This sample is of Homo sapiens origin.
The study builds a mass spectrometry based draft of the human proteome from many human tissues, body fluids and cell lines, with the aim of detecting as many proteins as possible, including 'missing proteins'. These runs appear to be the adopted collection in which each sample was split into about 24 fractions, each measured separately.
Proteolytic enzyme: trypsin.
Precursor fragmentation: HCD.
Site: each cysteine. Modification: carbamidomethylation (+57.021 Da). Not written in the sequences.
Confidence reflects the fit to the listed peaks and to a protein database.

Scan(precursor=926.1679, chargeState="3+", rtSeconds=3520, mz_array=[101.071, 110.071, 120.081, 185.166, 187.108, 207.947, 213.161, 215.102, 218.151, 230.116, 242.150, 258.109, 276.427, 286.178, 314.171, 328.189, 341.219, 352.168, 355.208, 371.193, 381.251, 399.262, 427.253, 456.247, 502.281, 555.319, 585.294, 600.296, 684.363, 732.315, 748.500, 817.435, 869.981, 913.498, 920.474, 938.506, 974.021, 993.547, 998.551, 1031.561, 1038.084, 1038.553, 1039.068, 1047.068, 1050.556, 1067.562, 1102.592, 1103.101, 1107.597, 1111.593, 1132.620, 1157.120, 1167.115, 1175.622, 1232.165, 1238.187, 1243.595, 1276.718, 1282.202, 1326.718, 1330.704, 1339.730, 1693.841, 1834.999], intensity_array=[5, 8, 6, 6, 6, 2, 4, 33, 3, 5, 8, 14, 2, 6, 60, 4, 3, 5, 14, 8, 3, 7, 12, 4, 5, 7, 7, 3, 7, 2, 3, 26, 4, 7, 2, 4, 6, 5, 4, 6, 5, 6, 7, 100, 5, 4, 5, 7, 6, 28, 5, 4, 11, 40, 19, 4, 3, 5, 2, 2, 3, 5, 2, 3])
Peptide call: VDVIQEPGLSGRFFVTTLPAFFHAK (high, 99%)
Elemental formula: C132H198N32O34
Intensity explained: 85%
Bonds covered: 14 of 24
Organism: Homo sapiens
Annotation: 101.071 is imm Q | 110.071 is imm H | 120.081 is imm F | 185.166 is int VI-CO | 187.108 is a2 | 213.161 is int VI | 215.102 is b2 | 218.151 is y2 | 230.116 is int QE-CO | 242.150 is int IQ | 258.109 is int QE | 286.178 is a3 | 314.171 is b3 | 328.189 is int DVI | 341.219 is int VIQ | 355.208 is y3 | 371.193 is int IQE | 399.262 is a4 | 427.253 is b4 | 456.247 is int DVIQ | 502.281 is y4 | 555.319 is b5 | 600.296 is int PAFFH | 684.363 is b6 | 817.435 is y7 | 869.981 is y15++ | 913.498 is y16++ | 920.474 is parent-NH3+++ | 998.551 is y18++ | 1031.561 is y9 | 1038.084 is y19-H2O++ | 1038.553 is b10 | 1047.068 is y19++ | 1102.592 is y20-H2O++ | 1103.101 is y20-H2O++ isotope | 1111.593 is y20++ | 1132.620 is y10 | 1167.115 is y21-NH3++ | 1175.622 is y21++ | 1232.165 is y22++ | 1330.704 is y24-NH3++